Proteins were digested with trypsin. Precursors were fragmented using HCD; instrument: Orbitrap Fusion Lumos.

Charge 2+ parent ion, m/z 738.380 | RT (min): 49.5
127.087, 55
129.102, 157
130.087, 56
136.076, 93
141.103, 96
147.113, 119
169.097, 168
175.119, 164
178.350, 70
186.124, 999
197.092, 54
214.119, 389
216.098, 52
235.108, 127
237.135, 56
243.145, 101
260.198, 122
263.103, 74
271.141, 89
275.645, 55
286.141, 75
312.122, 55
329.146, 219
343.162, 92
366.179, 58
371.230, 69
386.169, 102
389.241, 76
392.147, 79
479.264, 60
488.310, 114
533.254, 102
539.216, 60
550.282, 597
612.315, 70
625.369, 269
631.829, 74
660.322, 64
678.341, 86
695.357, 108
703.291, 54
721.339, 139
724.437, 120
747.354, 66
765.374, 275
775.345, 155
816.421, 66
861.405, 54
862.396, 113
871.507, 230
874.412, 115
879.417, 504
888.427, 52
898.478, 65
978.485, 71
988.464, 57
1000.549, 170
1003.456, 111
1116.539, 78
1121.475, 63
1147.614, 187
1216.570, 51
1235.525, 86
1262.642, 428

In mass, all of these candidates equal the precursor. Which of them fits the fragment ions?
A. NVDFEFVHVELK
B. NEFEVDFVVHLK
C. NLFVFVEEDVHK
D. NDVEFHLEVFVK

Final answer: A, NVDFEFVHVELK. Count the b and y ions that match: 15 for A, 3 for B, 2 for C and 4 for D.

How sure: very strong, 99%
Explained peaks:
| m/z | ion |
|---|---|
| 147.113 | y1 |
| 260.198 | y2 |
| 389.241 | y3 |
| 488.310 | y4 |
| 625.369 | y5 |
| 724.437 | y6 |
| 871.507 | y7 |
| 1000.549 | y8 |
| 1147.614 | y9 |
| 1262.642 | y10 |
| 631.829 | y10²⁺ |
| 214.119 | b2 |
| 329.146 | b3 |
| 988.464 | b8 |
| 1216.570 | b10 |
| 129.102 | y1-H2O |
| 130.087 | y1-NH3 |
| 371.230 | y3-H2O |
| 197.092 | b2-NH3 |
| 312.122 | b3-NH3 |
| 186.124 | a2 |
| 235.108 | int. DF-CO |
| 237.135 | int. VH |
| 263.103 | int. DF |
| 366.179 | int. HVE |
| 392.147 | int. DFE |
| 479.264 | int. HVEL |
| 539.216 | int. DFEF |